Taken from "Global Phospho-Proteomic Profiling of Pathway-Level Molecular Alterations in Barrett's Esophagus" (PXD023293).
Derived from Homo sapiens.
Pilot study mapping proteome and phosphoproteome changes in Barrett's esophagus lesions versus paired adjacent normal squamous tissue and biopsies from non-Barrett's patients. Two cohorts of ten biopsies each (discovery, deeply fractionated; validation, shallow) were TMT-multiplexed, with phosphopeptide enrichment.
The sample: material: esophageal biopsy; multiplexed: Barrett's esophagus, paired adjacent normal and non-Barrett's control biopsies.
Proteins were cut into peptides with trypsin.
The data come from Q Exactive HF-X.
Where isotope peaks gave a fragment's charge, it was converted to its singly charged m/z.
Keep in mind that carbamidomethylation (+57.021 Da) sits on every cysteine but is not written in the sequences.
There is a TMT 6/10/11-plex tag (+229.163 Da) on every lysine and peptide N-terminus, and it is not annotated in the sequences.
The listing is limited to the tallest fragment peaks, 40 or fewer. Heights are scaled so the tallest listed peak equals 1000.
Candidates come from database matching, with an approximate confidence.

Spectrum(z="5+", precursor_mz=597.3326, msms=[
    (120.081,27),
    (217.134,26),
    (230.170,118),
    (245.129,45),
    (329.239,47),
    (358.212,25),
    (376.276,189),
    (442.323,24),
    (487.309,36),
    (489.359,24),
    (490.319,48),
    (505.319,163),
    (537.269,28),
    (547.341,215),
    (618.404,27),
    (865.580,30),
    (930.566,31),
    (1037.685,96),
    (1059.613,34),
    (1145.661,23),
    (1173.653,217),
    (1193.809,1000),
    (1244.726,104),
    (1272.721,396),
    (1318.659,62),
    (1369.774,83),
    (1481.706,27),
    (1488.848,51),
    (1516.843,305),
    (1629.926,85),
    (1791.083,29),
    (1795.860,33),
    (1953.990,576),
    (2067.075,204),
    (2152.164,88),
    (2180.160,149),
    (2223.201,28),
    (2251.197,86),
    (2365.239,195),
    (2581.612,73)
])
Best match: CFVFDRPTNDKDLLANIEK
Probability correct: 99%
Other candidates: none
Chemical formula: C125[13C]12H219N30[15N]3O38S
Theoretical neutral mass: 2981.6253 Da
Mass error: +0.4 ppm
Explained intensity: 39%
Bond coverage: 9 of 18
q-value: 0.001
Protein: Guanylate-binding protein 6 (GBP6, Q6ZN66)
Taxon: Homo sapiens
Measured neutral mass: 2981.627 Da
Order taken from the database: C1-F2, V3-D10, K11-D12
Peak identities: 376.276 y1; 505.319 y2; 618.404 y3; 537.269 b2; 1481.706 b10; 1953.990 b12; 2067.075 b13; 2180.160 b14; 2251.197 b15; 2365.239 b16; 487.309 y2-H2O; 358.212 y4-NH3++; 2152.164 a14; 2223.201 a15; 120.081 Imm-F; 230.170 whole tag